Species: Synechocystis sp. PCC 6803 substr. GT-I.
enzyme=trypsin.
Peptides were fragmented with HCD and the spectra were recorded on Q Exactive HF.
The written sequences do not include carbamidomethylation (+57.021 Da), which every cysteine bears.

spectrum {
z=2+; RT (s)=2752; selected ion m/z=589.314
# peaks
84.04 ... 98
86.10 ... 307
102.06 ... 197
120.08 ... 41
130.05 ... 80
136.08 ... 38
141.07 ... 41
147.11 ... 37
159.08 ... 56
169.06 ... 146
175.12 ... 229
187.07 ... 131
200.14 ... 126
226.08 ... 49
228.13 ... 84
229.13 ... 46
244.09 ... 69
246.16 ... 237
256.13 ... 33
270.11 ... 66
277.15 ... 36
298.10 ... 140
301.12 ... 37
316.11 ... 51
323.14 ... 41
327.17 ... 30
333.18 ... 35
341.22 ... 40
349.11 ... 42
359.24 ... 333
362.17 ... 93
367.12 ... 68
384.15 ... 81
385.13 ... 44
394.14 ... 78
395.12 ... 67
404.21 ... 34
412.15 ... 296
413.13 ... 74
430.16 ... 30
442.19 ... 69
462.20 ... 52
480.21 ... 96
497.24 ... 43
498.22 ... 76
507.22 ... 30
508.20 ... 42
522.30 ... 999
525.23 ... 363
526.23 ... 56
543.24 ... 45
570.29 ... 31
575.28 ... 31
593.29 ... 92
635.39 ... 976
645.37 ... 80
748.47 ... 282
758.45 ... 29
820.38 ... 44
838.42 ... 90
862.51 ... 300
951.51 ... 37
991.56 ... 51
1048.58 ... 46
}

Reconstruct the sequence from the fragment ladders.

From precursor m/z 589.314 and charge 2+, the neutral mass comes to 1176.613 Da.

y-ion ladder, read starting at the C-terminus, from H2O plus a proton (19.018):
y1 175.12: +156.10 = R
y2 246.16: +71.04 = A
y3 359.24: +113.08 = L/I
y4 522.30: +163.06 = Y
y5 635.39: +113.09 = L/I
y6 748.47: +113.08 = L/I
y7 862.51: +114.04 = N
y8 991.56: +129.05 = E
y9 1048.58: +57.02 = G
Delta mass, final y ion to intact peptide (MH+): 129.04 = E

b ions read from the N-terminal end; the starting point is a proton (1.007):
b ion 187.07: +186.06 = a gap (could be W, or A + D, or E + G, in either order)
b ion 316.11: +129.04 = E
b ion 430.16: +114.05 = N
b ion 543.24: +113.08 = L/I

EGENLLYLAR, calculated mass 1176.614 Da, is the peptide that was matched. The mass differences alone cannot distinguish L from I.

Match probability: 0.99
Identified fragments: y4 at 522.30, y5 at 635.39, b5-H2O at 525.23, y3 at 359.24, immonium L/I at 86.10, y7 at 862.51, b4-H2O at 412.15, y6 at 748.47, y2 at 246.16, y1 at 175.12, a1 at 102.06, b2-H2O at 169.06, b3-H2O at 298.10, b2 at 187.07, int(NL-CO) at 200.14, immonium E-H2O at 84.04, int(NL) at 228.13, b4-NH3 at 413.13, int(EN) at 244.09, a2 at 159.08, b3 at 316.11, y8 at 991.56, int(EN-H2O) at 226.08, y9 at 1048.58, y2-NH3 at 229.13, b5 at 543.24, int(NLL) at 341.22, immonium Y at 136.08, int(GEN) at 301.12, int(LY) at 277.15, b4 at 430.16